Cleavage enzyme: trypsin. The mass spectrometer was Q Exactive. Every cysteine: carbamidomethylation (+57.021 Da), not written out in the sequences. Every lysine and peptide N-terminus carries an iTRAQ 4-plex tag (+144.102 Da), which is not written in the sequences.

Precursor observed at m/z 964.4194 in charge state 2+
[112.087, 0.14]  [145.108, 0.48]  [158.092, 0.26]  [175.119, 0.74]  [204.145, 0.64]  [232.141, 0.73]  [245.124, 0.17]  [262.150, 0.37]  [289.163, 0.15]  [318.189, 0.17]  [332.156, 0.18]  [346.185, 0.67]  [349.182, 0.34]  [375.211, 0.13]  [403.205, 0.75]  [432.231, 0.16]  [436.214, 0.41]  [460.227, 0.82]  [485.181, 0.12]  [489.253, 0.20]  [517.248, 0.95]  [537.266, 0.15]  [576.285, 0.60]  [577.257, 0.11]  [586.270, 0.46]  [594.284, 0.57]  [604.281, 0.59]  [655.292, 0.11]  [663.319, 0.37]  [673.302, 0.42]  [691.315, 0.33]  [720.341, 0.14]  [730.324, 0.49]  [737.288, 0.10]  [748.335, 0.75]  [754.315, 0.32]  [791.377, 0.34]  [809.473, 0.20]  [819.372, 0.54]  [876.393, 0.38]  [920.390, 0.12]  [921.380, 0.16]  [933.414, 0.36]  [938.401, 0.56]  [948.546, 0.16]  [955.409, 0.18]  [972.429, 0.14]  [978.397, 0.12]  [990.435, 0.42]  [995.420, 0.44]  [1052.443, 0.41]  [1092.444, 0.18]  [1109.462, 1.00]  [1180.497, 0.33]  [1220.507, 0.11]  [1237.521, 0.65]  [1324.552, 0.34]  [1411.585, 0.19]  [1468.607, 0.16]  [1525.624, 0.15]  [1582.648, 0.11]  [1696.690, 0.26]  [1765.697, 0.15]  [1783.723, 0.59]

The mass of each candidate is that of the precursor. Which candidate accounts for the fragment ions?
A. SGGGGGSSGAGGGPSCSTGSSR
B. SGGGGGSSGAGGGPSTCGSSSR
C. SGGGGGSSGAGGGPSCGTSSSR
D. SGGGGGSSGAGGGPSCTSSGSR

Option C. A count of matched b and y ions gives 30 for A, 30 for B, 32 for C and 29 for D.

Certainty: 99%
Fragment matches:
175.119 y1
262.150 y2
349.182 y3
436.214 y4
537.266 y5
594.284 y6
754.315 y7
938.401 y9
995.420 y10
1052.443 y11
1109.462 y12
1180.497 y13
1237.521 y14
1324.552 y15
1411.585 y16
1468.607 y17
1525.624 y18
1582.648 y19
1696.690 y21
232.141 b1
289.163 b2
346.185 b3
403.205 b4
460.227 b5
517.248 b6
604.281 b7
691.315 b8
748.335 b9
819.372 b10
876.393 b11
933.414 b12
990.435 b13
158.092 y1-NH3
245.124 y2-NH3
332.156 y3-NH3
577.257 y6-NH3
737.288 y7-NH3
920.390 y9-H2O
921.380 y9-NH3
978.397 y10-NH3
1092.444 y12-NH3
586.270 b7-H2O
673.302 b8-H2O
730.324 b9-H2O
972.429 b13-H2O
204.145 a1
318.189 a3
375.211 a4
432.231 a5
489.253 a6
576.285 a7
663.319 a8
720.341 a9
791.377 a10
955.409 parent-H2O^2
112.087 imm R-NH3
145.108 cleaved tag